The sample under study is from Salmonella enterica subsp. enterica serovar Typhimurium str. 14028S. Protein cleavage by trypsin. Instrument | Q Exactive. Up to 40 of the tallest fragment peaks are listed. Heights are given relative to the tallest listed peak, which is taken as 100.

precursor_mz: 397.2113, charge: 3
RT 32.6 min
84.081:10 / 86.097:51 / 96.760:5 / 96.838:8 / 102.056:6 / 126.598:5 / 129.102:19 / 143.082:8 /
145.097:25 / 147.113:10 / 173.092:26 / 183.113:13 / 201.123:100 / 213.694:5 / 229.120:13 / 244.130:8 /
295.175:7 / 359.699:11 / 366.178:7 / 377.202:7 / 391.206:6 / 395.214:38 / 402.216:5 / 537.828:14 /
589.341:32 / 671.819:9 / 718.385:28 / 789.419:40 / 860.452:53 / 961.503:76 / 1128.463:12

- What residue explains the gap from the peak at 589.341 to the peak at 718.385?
  Difference 129.044, in line with glutamate (E) (residue mass 129.043).

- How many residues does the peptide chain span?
  The peptide is 11 residues long.

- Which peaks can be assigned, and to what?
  [(147.113, "y1"), (589.341, "y5"), (295.175, "y5++"), (718.385, "y6"), (359.699, "y6++"), (789.419, "y7"), (395.214, "y7++"), (860.452, "y8"), (961.503, "y9"), (229.120, "b2"), (129.102, "y1-H2O"), (201.123, "a2"), (391.206, "precursor-H2O+++"), (143.082, "internal-AA"), (145.097, "internal-TA-CO"), (173.092, "internal-TA"), (244.130, "internal-TAA"), (84.081, "imm. K-NH3"), (86.097, "imm. L/I"), (102.056, "imm. E")]

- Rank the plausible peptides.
  DLTAAEGQTRK (prob. 99%)